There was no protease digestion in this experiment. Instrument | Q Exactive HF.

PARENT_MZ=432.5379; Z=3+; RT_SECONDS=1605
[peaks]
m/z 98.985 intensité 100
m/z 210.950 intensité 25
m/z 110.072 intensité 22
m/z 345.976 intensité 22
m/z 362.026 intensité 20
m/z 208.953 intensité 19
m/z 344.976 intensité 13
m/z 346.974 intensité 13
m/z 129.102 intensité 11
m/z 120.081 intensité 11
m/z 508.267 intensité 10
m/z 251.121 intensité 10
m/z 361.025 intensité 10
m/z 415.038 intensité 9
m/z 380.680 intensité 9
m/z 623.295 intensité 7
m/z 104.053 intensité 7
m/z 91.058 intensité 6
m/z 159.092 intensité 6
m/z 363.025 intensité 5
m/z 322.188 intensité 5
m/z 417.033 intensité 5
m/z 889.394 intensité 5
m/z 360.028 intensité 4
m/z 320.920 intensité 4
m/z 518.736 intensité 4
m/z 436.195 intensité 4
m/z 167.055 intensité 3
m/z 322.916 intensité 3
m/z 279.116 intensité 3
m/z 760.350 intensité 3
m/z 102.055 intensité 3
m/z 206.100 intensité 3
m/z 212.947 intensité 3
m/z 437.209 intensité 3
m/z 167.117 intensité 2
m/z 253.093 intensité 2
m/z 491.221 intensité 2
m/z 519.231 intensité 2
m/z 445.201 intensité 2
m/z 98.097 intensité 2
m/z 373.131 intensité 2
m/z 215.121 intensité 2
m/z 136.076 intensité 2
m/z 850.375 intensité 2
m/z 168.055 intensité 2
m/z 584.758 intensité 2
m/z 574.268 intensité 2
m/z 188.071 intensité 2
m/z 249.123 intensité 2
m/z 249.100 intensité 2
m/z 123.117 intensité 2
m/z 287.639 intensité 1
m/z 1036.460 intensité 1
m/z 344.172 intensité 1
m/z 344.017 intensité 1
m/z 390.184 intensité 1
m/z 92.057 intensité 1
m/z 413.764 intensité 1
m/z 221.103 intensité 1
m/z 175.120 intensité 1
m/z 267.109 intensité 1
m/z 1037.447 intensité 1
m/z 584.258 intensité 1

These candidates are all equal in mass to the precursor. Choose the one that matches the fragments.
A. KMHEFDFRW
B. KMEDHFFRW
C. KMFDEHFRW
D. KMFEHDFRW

Best fit: D
b and y ions matched to peaks: 5 for A, 4 for B, 6 for C and 9 for D.

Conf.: very high
Labelled peaks:
| m/z | ion |
|---|---|
| 102.06 | immonium E |
| 104.05 | immonium M |
| 110.07 | immonium H |
| 120.08 | immonium F |
| 159.09 | immonium W |
| 344.17 | y2-NH3 |
| 380.68 | y5 2+ |
| 390.18 | b3-NH3 |
| 436.20 | y6-H2O 2+ |
| 445.20 | y6 2+ |
| 508.27 | y3 |
| 518.74 | y7 2+ |
| 519.23 | b4-NH3 |
| 584.26 | y8 2+ |
| 584.76 | y8 2+ isotope |
| 623.30 | y4 |
| 760.35 | y5 |
| 889.39 | y6 |
| 1036.46 | y7 |